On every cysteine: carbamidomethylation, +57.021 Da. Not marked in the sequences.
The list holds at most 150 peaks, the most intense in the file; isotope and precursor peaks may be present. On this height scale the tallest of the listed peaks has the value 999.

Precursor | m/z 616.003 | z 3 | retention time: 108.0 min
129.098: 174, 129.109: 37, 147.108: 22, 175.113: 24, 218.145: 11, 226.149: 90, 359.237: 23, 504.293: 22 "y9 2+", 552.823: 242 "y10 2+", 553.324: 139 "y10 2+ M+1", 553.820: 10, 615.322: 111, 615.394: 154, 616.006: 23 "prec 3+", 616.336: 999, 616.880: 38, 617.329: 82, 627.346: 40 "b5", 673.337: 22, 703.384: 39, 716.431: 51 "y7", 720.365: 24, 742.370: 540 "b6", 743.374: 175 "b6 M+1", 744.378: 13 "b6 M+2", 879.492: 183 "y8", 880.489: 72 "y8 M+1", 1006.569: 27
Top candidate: REILDDPKYGSQILAK (prob. 0.90)
Elemental formula: C82H136N22O26; Bond coverage: 5 of 15; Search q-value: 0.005; From protein: Small ribosomal subunit protein uS7 (rpsG, Q88QN9); Species: Pseudomonas putida; Observed mass: 1844.987 Da

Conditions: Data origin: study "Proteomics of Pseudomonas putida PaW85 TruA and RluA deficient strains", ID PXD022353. The sample analysed here came from Pseudomonas putida KT2440. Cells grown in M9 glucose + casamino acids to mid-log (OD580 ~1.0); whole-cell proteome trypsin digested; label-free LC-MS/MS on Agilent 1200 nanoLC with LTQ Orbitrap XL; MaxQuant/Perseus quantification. Experimental condition: strain: PaW85 (KT2440 isogenic); material: whole cells; genotype: rluA deletion; medium: M9 glucose + casamino acids; time: mid-log phase. enzyme=trypsin. The measurements were made on LTQ Orbitrap XL.